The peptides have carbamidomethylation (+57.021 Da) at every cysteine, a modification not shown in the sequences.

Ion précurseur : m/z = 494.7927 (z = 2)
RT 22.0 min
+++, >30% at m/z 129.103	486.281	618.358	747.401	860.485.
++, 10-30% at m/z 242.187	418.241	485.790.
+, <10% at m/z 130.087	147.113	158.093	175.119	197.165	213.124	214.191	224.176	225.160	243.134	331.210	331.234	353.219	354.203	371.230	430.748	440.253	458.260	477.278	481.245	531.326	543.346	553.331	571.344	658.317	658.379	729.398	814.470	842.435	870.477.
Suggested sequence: KLESLSGVR, 99%
Modifications: none; Formula: C42H77N13O14; Theoretical neutral mass: 987.5713 Da; Precursor mass error: -0.5 ppm; Bonds covered: 7 of 8; Neutral mass: 987.571 Da
Annotation:
| m/z | ion |
|---|---|
| 158.093 | y1-NH3 |
| 175.119 | y1 |
| 214.191 | a2 |
| 224.176 | b2-H2O |
| 225.160 | b2-NH3 |
| 242.187 | b2 |
| 243.134 | int. LE |
| 331.210 | y3 |
| 353.219 | b3-H2O |
| 354.203 | b3-NH3 |
| 371.230 | b3 |
| 418.241 | y4 |
| 430.748 | y8²⁺ |
| 440.253 | b4-H2O |
| 458.260 | b4 |
| 485.790 | prec-H2O²⁺ |
| 486.281 | prec-NH3²⁺ |
| 531.326 | y5 |
| 553.331 | b5-H2O |
| 571.344 | b5 |
| 618.358 | y6 |
| 658.379 | b6 |
| 747.401 | y7 |
| 814.470 | b8 |
| 860.485 | y8 |

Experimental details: Sample conditions: run type: standard. The spectra were recorded with HCD fragmentation. No biological sample was used; the peptides were synthesised.